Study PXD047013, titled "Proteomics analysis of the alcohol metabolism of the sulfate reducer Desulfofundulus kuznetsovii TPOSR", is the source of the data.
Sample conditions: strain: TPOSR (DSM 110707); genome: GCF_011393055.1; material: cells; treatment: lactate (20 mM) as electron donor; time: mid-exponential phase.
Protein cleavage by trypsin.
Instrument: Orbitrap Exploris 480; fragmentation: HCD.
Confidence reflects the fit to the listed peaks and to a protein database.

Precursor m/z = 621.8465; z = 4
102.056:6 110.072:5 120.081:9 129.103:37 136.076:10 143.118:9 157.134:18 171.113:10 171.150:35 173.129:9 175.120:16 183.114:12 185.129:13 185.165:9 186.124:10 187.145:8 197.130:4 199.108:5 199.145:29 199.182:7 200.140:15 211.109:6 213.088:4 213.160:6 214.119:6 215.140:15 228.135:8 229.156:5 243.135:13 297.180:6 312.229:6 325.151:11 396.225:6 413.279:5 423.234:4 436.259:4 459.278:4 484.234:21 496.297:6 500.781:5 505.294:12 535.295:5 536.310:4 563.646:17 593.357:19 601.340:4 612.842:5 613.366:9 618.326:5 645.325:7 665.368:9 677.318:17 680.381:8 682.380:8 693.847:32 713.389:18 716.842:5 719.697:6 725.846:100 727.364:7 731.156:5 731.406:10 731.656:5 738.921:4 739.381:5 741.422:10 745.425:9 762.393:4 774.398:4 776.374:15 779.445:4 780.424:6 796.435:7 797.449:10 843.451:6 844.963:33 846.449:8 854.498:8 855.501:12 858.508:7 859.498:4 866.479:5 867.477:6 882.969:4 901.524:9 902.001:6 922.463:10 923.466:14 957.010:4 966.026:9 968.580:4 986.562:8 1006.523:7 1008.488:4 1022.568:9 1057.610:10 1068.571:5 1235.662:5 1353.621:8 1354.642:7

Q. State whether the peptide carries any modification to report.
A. No, none to report.

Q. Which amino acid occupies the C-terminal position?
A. R, that is, arginine.

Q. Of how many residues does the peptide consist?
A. 21 residues long.

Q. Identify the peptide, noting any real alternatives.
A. QVNVLELPDLKTKYYSPAIHR [very strong]

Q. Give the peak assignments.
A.
844.963,y14++
593.357,y5
563.646,y14+++
175.120,y1
200.140,a2
325.151,b3-NH3
136.076,imm. Y
1022.568,y17++
966.026,y16++
665.368,b6-H2O
682.380,y11++
228.135,b2
680.381,y6
1006.523,y8
796.435,y13++
102.056,imm. E
843.451,y7
211.109,b2-NH3
297.180,y5++
496.297,y4
618.326,y10++
110.072,imm. H
1235.662,y10
601.340,y15+++
423.234,b4-H2O
957.010,y16-H2O++
738.921,y12++
Another precursor seems to contribute: VVITPPTFSM[+15.9949]YEVHAR/3 at m/z 621.66, with b2 199.145, b3 312.229, b4 413.279, y6 774.398, b8 855.501